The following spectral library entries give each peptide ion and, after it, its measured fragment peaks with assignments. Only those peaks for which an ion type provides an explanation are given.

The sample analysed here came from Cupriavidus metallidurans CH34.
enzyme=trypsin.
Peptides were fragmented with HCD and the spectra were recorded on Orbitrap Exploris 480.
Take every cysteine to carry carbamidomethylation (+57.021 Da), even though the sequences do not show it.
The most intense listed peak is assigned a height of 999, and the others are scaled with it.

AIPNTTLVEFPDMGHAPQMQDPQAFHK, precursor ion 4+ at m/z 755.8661
> peak 727.389 / 999 (y(6))
> peak 1326.623 / 556 (y(11))
> peak 212.103 / 400 (internal PN)
> peak 313.151 / 388 (internal PNT)
> peak 967.940 / 361 (y(17) 2+)
> peak 527.284 / 304 (internal PNTTL)
> peak 364.198 / 272 (y(6) 2+)
> peak 842.414 / 268 (y(7))
> peak 284.172 / 244 (y(2))
> peak 626.351 / 181 (internal PNTTLV)
> peak 226.119 / 171 (internal PQ)
> peak 229.118 / 157 (internal VE)
> peak 266.161 / 152 (y(2)-H2O)
> peak 502.279 / 139 (y(4))
> peak 431.239 / 136 (y(3))
> peak 1041.470 / 124 (y(18) 2+)
> peak 295.139 / 121 (internal PNT-H2O)
> peak 1212.544 / 119 (y(10)-NH3)
> peak 970.469 / 114 (y(8))
> peak 1397.663 / 111 (y(12))
> peak 1101.522 / 108 (y(9))
> peak 1155.535 / 103 (y(20) 2+)
> peak 213.087 / 100 (internal PD)
> peak 861.903 / 99 (y(15) 2+)
> peak 297.156 / 96 (internal APQ)
> peak 919.909 / 91 (y(16) 2+ iso1)
> peak 1309.614 / 86 (y(11)-NH3)
> peak 663.817 / 83 (y(11) 2+)
> peak 630.337 / 81 (y(5))
> peak 919.413 / 74 (y(16) 2+)
> peak 444.224 / 73 (internal PQAF)
> peak 1106.010 / 72 (y(19) 2+)
> peak 244.094 / 71 (internal QD)
> peak 824.394 / 70 (y(7)-H2O)
> peak 953.448 / 69 (y(8)-NH3)
> peak 1096.990 / 67 (y(19)-H2O 2+)
Certainty: secure, 99%

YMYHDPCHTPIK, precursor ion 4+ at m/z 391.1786
> peak 267.116 / 999 (a(2))
> peak 357.249 / 668 (y(3))
> peak 416.156 / 423 (internal YHD)
> peak 426.725 / 274 (y(7) 2+)
> peak 834.428 / 242 (y(7)-H2O)
> peak 852.436 / 229 (y(7))
> peak 432.169 / 205 (internal MYH)
> peak 496.197 / 195 (internal PCHT)
> peak 260.198 / 195 (y(2))
> peak 577.346 / 192 (y(5)-H2O)
> peak 417.717 / 175 (y(7)-H2O 2+)
> peak 295.112 / 174 (b(2))
> peak 458.299 / 173 (y(4))
> peak 552.763 / 146 (y(9) 2+)
> peak 543.758 / 109 (y(9)-H2O 2+)
> peak 755.393 / 97 (y(6))
> peak 423.199 / 86 (y(10) 3+)
> peak 369.190 / 86 (y(6)-H2O 2+)
> peak 710.259 / 85 (b(5))
> peak 395.149 / 84 (b(6)-H2O 2+)
> peak 368.849 / 81 (y(9) 3+)
> peak 399.146 / 78 (internal CHT)
> peak 440.285 / 77 (y(4)-H2O)
> peak 475.225 / 74 (y(8)-H2O 2+)
Certainty: secure, 99%